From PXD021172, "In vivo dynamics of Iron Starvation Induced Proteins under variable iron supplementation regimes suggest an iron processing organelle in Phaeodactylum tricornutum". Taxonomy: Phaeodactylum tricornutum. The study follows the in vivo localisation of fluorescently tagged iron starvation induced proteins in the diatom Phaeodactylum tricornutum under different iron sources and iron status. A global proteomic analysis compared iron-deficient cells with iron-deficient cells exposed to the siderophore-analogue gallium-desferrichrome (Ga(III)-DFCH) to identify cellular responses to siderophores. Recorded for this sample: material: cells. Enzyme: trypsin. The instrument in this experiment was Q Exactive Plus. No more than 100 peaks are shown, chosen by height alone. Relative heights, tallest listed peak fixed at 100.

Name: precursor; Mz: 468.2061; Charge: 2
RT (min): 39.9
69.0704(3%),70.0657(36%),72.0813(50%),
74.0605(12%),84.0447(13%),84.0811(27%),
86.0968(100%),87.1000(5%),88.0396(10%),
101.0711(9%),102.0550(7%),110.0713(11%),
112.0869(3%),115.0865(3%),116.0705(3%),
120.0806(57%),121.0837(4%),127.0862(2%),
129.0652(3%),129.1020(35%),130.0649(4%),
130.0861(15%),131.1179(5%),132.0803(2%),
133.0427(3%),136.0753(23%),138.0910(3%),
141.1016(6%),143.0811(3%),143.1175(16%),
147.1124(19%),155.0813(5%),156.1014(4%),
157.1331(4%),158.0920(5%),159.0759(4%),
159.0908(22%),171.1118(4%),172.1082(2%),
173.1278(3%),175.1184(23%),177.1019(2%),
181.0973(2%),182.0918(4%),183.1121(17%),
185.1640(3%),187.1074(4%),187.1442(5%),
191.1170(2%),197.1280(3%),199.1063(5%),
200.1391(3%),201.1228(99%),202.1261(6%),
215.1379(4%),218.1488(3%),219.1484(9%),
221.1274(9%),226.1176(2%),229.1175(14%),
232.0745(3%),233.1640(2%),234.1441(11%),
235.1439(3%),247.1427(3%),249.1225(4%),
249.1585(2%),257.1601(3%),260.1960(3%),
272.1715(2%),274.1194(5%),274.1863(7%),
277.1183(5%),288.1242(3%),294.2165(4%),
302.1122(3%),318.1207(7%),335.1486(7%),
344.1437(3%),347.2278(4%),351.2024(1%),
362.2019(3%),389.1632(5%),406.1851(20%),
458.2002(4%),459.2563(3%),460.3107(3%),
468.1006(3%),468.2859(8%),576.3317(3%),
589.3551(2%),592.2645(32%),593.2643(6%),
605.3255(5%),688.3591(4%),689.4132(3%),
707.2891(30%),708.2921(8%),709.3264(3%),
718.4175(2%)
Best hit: DLDWAC(+57.02)R
Match probability: 99%
Other contenders: n/a
Elemental formula: C39H58N12O13S; Calculated monoisotopic mass: 934.3967 Da; Explained intensity: 41%; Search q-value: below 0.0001; Order not fixed by the main ion series: D1-L2
Fragment assignments:
mz,ion
175.1184,y1+
335.1486,y2+
406.1851,y3+
592.2645,y4+
707.2891,y5+
229.1175,b2+
344.1437,b3+
158.0920,y1-NH3+
318.1207,y2-NH3+
389.1632,y3-NH3+
288.1242,y4-NH3++
88.0396,a1+
201.1228,a2+
86.0968,immonium L/I
112.0869,immonium R-NH3
133.0427,immonium C(cam)
159.0908,immonium W
87.1000,immonium L/I 13C
202.1261,a2+ 13C
593.2643,y4+ 13C
708.2921,y5+ 13C